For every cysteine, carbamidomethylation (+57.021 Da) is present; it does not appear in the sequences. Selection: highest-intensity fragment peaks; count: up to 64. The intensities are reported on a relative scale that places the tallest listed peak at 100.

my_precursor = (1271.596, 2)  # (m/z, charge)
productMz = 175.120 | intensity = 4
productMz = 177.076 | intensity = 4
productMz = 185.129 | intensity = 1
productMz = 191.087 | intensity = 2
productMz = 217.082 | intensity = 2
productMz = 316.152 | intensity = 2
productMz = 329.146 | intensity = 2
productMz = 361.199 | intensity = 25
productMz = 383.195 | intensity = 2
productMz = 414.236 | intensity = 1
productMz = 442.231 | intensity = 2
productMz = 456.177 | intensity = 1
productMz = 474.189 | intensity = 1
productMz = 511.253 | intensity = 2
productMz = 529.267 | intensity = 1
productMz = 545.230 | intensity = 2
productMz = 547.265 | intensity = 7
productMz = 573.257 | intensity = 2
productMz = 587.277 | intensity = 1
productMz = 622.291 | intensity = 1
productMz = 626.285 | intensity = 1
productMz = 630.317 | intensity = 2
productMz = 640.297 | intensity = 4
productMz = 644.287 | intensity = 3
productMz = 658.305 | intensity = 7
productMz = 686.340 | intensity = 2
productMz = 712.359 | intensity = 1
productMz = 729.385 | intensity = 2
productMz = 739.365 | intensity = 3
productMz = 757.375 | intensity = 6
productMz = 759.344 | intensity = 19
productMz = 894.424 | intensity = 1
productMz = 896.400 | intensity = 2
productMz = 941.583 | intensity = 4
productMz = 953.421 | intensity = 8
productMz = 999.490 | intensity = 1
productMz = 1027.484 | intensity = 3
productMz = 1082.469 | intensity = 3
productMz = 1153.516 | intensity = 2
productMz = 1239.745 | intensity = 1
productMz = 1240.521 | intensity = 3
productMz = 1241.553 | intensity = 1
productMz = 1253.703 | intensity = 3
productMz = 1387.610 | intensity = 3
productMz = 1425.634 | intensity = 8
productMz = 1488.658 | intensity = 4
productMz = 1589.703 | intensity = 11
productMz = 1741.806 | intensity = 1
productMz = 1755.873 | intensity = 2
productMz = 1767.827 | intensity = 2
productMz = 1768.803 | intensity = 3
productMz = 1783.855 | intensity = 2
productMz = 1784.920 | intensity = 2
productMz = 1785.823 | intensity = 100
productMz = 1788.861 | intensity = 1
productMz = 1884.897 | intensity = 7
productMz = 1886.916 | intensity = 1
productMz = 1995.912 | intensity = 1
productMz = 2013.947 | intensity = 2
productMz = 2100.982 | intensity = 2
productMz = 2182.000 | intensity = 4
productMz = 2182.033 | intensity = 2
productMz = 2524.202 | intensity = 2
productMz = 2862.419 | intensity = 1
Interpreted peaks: 175.120: y_1; 361.199: y_2; 547.265: y_4; 759.344: y_6; 896.400: y_7; 953.421: y_8; 1082.469: y_9; 1153.516: y_10; 1387.610: y_12; 1488.658: y_13; 1589.703: y_14; 1785.823: y_16; 1884.897: y_17; 2013.947: y_18; 2100.982: y_19; 185.129: b_2; 442.231: b_5; 529.267: b_6; 658.305: b_7; 757.375: b_8; 1783.855: b_18; 2182.000: b_22; 644.287: y_5-H2O; 1767.827: y_16-H2O; 1768.803: y_16-NH3; 511.253: b_6-H2O; 640.297: b_7-H2O; 739.365: b_8-H2O; 414.236: a_5; 729.385: a_8; 217.082: ES internal; 316.152: SEV internal; 329.146: AAGE internal
Candidate peptides:
1. LAAGESEVPVTTFSAEGHPDADWR (confidence 99%)
Modifications: none
Molecular formula: C111H164N30O39
Calculated monoisotopic mass: 2541.1772 Da
Protein: UDP-N-acetylmuramoyl-L-alanyl-D-glutamate--2,6-diaminopimelate ligase (murE, A0ABY3ZAI1)
Protein positions: 312-335
Residues the ladder does not order: L1-A2, A3-E5, P9-V10, F13-S14, P19-D20, A21-D22

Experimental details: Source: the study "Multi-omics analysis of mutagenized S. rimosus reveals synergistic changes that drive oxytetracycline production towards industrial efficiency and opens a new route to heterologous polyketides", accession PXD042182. The sample analysed here came from Streptomyces rimosus subsp. rimosus. Conditions of this sample: material: cells. The digestion used trypsin. Spectra were acquired on Q Exactive HF. Peaks come from MaxQuant's processed lists, in which most multiply charged fragments are given as 1+.